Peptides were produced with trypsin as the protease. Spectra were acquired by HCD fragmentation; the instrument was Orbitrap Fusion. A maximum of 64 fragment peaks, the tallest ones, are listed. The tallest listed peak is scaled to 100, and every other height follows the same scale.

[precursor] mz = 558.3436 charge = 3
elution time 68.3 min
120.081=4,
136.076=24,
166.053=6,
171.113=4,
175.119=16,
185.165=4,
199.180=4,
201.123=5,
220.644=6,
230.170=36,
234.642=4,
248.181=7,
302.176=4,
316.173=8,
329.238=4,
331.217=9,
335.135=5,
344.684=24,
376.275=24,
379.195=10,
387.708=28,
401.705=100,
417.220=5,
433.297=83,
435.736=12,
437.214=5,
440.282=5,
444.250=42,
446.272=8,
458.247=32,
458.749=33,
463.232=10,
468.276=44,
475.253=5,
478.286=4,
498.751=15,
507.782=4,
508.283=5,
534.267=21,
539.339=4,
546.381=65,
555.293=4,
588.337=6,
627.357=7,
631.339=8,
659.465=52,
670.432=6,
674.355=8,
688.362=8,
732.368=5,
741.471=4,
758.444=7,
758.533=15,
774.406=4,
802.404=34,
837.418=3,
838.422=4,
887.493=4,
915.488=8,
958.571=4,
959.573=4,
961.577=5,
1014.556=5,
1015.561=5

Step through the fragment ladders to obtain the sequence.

For precursor m/z 558.3436 and charge 3+: neutral mass 1672.009 Da.

y series, reading in from the C-terminus, initial value water plus a proton (19.018):
y1 376.275: +357.257 = K(+229.16)
y2 433.297: +57.022 = G
y3 546.381: +113.084 = L/I
y4 659.465: +113.084 = L/I
y5 758.533: +99.068 = V
From the end of the y ladder to the whole peptide (MH+): 914.48 = an unresolved gap

b series from the N-terminal end, starting value H+ (1.007):
b1 331.217: +330.210 = T with the terminal +229.16
b2 468.276: +137.059 = H
b3 631.339: +163.063 = Y
b4 688.362: +57.023 = G
b5 802.404: +114.042 = N
b6 915.488: +113.084 = L/I
b7 1014.556: +99.068 = V

Spectrum assigned to [TMT6plex]-THYGNIVILGK[TMT6plex] (calc. 1672.008 Da). The masses do not tell L from I, so that choice is not read from the ladders.

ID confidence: secure, 99%
Peak identities: b5++ at 401.71 | y2 at 433.30 | y3 at 546.38 | y4 at 659.47 | b2 at 468.28 | intact tag at 230.17 | b5 at 802.40 | b6++ 13C at 458.75 | b6++ at 458.25 | b4++ at 344.68 | imm. Y at 136.08 | y1 at 376.28 | y5 at 758.53 | b1 at 331.22 | b3++ at 316.17 | b6 at 915.49 | b4 at 688.36 | b3 at 631.34 | b7 13C at 1015.56 | b7++ 13C at 508.28 | int. YGN at 335.14 | a2 at 440.28 | b7 at 1014.56 | a6 at 887.49 | int. LG at 171.11 | b7++ at 507.78 | b2++ at 234.64 | a5 at 774.41